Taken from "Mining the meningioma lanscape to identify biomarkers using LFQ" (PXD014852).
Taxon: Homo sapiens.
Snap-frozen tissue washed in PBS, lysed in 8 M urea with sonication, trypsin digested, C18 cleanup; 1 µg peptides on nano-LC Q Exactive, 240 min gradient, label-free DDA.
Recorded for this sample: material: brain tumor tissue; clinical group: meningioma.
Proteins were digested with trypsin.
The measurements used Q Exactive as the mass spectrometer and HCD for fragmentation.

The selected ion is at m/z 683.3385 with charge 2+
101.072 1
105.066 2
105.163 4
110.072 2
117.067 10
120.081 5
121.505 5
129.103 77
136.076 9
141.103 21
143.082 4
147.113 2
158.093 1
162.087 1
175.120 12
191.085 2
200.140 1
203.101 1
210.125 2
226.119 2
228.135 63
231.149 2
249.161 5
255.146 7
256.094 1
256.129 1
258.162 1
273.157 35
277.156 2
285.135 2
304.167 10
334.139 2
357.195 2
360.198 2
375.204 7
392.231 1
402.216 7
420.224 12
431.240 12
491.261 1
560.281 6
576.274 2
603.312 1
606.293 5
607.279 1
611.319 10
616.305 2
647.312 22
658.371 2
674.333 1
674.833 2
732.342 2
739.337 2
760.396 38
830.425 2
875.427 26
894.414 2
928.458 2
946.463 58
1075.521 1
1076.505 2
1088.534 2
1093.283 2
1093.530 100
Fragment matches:
y(1) +R: 175.120
y(3) +AN: 360.198
y(4) +A: 431.240
y(5) +E: 560.281
y(6) +S: 647.312
y(7) +L: 760.396
y(8) +D: 875.427
y(9) +A: 946.463
y(10) +F: 1093.530
y(11)++ +K: 611.319
b(2) +(+57.02)-SK: 273.157
b(3) +F: 420.224
b(4) +A: 491.261
b(5) +D: 606.293
y(1)-NH3: 158.093
y(9)-H2O: 928.458
y(10)-H2O: 1075.521
y(10)-NH3: 1076.505
b(2)-H2O: 255.146
b(2)-NH3: 256.129
b(3)-H2O: 402.216
a(1): 117.067
a(3): 392.231
parent-H2O++: 674.333
parent-NH3++: 674.833
int. AA: 143.082
int. FAD: 334.139
immonium F: 120.081
Matches:
1. (+57.02)-SKFADLSEAANR - leaning
Measured neutral mass: 1364.662 Da